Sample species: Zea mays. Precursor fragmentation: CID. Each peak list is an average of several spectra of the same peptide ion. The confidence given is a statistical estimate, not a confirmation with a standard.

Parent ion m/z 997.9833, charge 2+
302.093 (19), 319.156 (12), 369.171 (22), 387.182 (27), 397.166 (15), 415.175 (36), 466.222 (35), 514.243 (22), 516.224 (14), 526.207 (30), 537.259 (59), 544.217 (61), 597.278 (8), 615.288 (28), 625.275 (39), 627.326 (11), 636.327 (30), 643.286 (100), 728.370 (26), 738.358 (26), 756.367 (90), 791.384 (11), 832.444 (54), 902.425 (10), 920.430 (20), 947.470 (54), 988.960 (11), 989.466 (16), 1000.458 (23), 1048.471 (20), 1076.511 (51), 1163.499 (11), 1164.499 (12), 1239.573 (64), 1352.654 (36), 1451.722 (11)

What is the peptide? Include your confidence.
1) EN(+0.98)GIEVLYEDPVVAFDGK (secure, 99%)

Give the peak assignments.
{"319.156": "y3 +DGK", "466.222": "y4 +F", "537.259": "y5 +A", "636.327": "y6 +V", "832.444": "y8 +PV", "947.470": "y9 +D", "1076.511": "y10 +E", "1239.573": "y11 +Y", "1352.654": "y12 +L", "1451.722": "y13 +V", "302.093": "b3 +EN(+0.98)G", "415.175": "b4 +I", "544.217": "b5 +E", "643.286": "b6 +V", "756.367": "b7 +L", "1048.471": "b9 +YE", "1163.499": "b10 +D", "397.166": "b4-H2O", "526.207": "b5-H2O", "625.275": "b6-H2O", "738.358": "b7-H2O", "387.182": "a4", "516.224": "a5", "615.288": "a6", "728.370": "a7", "988.960": "precursor-H2O++", "989.466": "precursor-H2O++ isotope", "1164.499": "b10 isotope"}

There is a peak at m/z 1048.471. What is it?
Ion: b9. m/z: 1048.471. Corresponds to the first 9 residues (ENGIEVLYE), charge 1+.

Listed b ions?
b3, b4, b5, b6, b7, b9 and b10.